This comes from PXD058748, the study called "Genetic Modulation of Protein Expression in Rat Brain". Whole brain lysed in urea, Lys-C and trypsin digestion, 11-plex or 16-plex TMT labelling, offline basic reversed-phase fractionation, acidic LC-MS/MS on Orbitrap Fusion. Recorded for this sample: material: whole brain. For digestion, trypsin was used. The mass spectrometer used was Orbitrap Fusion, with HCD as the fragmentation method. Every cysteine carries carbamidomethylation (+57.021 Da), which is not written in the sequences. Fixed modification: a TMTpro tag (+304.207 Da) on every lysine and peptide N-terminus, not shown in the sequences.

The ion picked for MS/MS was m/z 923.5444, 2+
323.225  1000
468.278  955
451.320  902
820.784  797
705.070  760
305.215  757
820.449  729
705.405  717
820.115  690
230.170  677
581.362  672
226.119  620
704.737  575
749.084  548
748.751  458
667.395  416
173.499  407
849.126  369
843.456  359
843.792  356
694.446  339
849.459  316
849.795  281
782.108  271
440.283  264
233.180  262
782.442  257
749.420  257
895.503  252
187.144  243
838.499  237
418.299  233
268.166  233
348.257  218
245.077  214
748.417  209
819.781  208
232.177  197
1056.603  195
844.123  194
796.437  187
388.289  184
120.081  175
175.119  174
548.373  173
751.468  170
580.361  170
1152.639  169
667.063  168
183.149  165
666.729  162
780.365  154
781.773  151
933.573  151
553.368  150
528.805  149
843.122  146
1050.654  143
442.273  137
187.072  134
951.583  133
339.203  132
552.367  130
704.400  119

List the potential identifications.
YILGSIVESEK [confident]

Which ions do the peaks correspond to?
y1 +K = 451.320, y2 +E = 580.361, y3 +S = 667.395, y4 +E = 796.437, y5 +V = 895.503, y8 +GSI = 1152.639, b1 +Y = 468.278, b2 +I = 581.362, b3 +L = 694.446, b4 +G = 751.468, b5 +S = 838.499, b6 +I = 951.583, b7 +V = 1050.654, b6-H2O = 933.573, a1 = 440.283, a2 = 553.368, intact tag = 305.215

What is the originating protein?
Rho guanine nucleotide exchange factor 10 (Arhgef10, A6IWD5), residues 431 to 441; it is shared, with other genes numbering 1.

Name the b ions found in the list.
b1, b2, b3, b4, b5, b6 and b7.

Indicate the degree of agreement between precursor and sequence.
Theoretical m/z = 923.5445, thus error = -0.1 ppm.

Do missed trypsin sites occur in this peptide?
There are none.